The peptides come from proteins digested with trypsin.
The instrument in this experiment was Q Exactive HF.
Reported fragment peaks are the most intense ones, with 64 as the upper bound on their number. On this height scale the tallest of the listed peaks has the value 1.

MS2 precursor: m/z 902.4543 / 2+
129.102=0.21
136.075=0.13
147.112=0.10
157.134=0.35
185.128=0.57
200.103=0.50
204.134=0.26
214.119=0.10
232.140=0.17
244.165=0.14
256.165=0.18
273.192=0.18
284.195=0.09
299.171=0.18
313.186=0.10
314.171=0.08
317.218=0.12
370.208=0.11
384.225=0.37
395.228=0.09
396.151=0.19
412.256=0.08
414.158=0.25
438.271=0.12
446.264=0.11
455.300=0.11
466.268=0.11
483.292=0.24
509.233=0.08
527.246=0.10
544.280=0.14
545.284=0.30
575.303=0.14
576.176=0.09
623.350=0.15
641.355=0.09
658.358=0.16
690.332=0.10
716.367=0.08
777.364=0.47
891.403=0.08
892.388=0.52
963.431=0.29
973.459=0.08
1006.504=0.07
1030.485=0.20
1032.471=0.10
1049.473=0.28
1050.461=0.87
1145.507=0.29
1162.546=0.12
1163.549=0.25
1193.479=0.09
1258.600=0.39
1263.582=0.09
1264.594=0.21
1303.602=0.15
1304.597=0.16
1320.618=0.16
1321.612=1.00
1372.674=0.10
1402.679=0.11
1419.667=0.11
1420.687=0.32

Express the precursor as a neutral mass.
1802.894 Da, i.e. (m/z − 1.00728) × 2.

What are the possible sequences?
AIAQVGTISAN(deam)SDEEIGK
Assignment confidence: 99%

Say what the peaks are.
129.102,y(1)-H2O
147.112,y(1)
157.134,a(2)
185.128,b(2)
200.103,int(AQ)
204.134,y(2)
256.165,b(3)
299.171,int(AQV)
313.186,int(IAQ)
317.218,y(3)
384.225,b(4)
412.256,int(IAQV)
446.264,y(4)
455.300,a(5)
466.268,b(5)-NH3
483.292,b(5)
575.303,y(5)
623.350,b(7)-H2O
641.355,b(7)
690.332,y(6)
777.364,y(7)
892.388,y(8)
963.431,y(9)
1050.461,y(10)
1163.549,y(11)
1264.594,y(12)
1303.602,y(13)-H2O
1304.597,y(13)-NH3
1321.612,y(13)
1402.679,y(14)-H2O
1420.687,y(14)

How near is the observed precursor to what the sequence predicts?
The theoretical value, m/z 902.4522, yields a relative error of +2.4 ppm.